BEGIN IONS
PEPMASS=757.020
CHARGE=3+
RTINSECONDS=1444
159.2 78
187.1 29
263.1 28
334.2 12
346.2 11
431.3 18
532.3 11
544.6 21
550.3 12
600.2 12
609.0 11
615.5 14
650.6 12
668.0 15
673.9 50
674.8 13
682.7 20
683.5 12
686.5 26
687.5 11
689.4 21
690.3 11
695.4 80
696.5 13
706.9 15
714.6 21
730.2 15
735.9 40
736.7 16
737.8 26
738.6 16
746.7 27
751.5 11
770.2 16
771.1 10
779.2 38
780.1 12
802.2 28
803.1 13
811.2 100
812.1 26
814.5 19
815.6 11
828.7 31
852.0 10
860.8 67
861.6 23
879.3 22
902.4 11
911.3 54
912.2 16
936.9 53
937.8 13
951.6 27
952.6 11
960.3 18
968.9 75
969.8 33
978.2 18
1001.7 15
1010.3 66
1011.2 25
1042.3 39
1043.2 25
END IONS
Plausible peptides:
  SVM[+15.9949]DTVEQM[+15.9949]QHHQAAIAANR, confident, 99%
Chemical formula: C91H149N31O33S2
Calculated monoisotopic mass: 2268.0375 Da
Matched intensity: 46%
Cleavages seen: 13 of 19
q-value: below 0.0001
Protein: Uncharacterized protein (TGME49_236950, A0A125YVX5)
Position in protein: 13-32
Observed mass: 2268.038 Da
Fragment ions: 159.2 is a2, 187.1 is b2, 334.2 is b3, 431.3 is y4, 532.3 is b5-H2O, 550.3 is b5, 609.0 is y11^2+, 615.5 is y6, 682.7 is y12^2+, 686.5 is y7, 687.5 is y7 iso1, 695.4 is y18^3+, 746.7 is y13^2+, 811.2 is y14^2+, 814.5 is y8, 815.6 is y8 iso1, 860.8 is y15^2+, 911.3 is y16^2+, 951.6 is y9, 952.6 is y9 iso1, 968.9 is y17^2+, 1042.3 is y18^2+

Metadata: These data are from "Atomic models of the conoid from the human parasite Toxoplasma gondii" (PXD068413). The sample was sourced from Toxoplasma gondii. Digestion enzyme: trypsin. Which instrument? Orbitrap Eclipse. Low-resolution MS/MS; allow 0.5 m/z on fragment masses.